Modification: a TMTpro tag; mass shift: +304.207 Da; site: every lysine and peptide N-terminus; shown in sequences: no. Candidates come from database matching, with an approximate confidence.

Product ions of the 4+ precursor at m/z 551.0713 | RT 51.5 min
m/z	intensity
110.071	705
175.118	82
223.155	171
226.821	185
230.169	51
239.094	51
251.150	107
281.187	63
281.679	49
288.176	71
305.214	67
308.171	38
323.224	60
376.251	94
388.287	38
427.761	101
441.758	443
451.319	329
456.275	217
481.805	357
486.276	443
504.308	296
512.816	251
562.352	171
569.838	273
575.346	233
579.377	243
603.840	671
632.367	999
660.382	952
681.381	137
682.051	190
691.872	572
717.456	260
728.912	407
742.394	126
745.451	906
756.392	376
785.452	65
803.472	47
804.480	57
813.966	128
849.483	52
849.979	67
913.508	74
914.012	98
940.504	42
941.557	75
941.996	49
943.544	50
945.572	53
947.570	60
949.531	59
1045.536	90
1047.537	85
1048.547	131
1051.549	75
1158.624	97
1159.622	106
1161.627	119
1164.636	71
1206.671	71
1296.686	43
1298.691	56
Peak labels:
- 175.118: y1
- 226.821: y3^3
- 481.805: y6^2
- 1206.671: y8
- 603.840: y8^2
- 660.382: y9^2
- 728.912: y10^2
- 486.276: y10^3
- 785.452: y11^2
- 813.966: y12^2
- 849.483: y13^2
- 913.508: y15^2
- 376.251: b1
- 504.308: b3
- 575.346: b4
- 632.367: b5
- 745.451: b6
- 441.758: b7^2
- 945.572: y6-NH3
- 717.456: a6
- 223.155: internal LH-CO
- 251.150: internal LH
- 308.171: internal GLH
- 110.071: immonium H
- 305.214: intact tag
- 849.979: y13^2 13C
- 914.012: y15^2 13C
Candidate sequences:
- AGAAGLHIEDQVGAKR - 99%
Modified residues: only the fixed ones
Mass error: -0.6 ppm
Explained intensity: 63%
Backbone bonds with an ion: 10 of 15
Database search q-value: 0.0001
Precursor neutral mass: 2200.256 Da

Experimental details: Digestion of the proteins employed trypsin. Spectra from Orbitrap Fusion Lumos.